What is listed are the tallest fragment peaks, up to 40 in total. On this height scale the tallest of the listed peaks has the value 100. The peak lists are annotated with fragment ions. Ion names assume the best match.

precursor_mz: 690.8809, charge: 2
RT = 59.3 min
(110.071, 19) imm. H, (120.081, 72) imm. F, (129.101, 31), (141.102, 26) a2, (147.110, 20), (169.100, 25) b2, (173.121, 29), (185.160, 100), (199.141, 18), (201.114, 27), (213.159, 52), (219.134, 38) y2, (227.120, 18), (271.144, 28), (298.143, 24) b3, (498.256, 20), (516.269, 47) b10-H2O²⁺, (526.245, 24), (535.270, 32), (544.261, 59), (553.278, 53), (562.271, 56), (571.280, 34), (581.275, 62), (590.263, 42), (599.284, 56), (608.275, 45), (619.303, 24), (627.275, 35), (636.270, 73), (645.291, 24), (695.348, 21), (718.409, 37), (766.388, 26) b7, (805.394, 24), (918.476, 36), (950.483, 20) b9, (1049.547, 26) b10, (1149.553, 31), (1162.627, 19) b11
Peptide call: APEALFHPSVLSL (prob. 0.99)
Molecular formula: C65H101N15O18 | Theoretical neutral mass: 1379.7449 Da | Precursor mass error: +1.7 ppm | Matched intensity: 24% | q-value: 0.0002 | Neutral mass: 1379.747 Da | Termini: one end was not made by the enzyme

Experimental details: Proteins were cut into peptides with trypsin.